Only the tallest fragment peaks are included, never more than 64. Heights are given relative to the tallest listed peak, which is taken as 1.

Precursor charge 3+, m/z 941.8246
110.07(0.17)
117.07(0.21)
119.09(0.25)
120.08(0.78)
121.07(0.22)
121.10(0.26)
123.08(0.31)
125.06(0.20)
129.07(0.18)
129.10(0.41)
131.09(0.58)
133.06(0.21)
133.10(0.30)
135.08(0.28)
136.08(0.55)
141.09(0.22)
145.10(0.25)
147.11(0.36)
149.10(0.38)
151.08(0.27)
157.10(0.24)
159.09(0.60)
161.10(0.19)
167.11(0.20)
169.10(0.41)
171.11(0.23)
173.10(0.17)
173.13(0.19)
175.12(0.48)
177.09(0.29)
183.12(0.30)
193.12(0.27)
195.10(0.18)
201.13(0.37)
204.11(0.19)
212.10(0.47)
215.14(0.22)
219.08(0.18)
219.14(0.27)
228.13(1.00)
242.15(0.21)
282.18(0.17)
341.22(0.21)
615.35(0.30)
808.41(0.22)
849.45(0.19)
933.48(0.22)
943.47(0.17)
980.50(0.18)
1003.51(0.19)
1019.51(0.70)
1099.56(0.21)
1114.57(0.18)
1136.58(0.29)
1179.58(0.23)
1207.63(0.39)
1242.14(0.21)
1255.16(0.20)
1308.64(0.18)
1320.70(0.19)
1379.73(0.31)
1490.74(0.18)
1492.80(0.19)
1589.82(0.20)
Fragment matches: 175.12: y1 | 808.41: y6 | 1019.51: y8 | 1242.14: y22++ | 228.13: b2 | 341.22: b3 | 849.45: b8 | 1136.58: b11 | 1114.57: y9-H2O | 933.48: b9-NH3 | 110.07: immonium H | 120.08: immonium F | 136.08: immonium Y
Interpretation: LNIPN[Deamidated]PAQTSVVVEDLLPNHSYVFR
Confidence in the match: doubtful
Also possible: LNIPNPAQTSVVVEDLLPN[Deamidated]HSYVFR - doubtful; LNIPNPAQ[Deamidated]TSVVVEDLLPNHSYVFR - doubtful
Neutral mass: 2822.452 Da

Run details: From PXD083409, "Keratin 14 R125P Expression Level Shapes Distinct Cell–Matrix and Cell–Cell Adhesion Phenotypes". Source organism: Homo sapiens. Sample conditions: material: integrin adhesion complexes from keratinocytes; time: 72 h culture; extract: DTBP-crosslinked integrin adhesion complex isolation, in-gel trypsin digestion. The proteins had been digested by trypsin. Instrument = Q Exactive HF.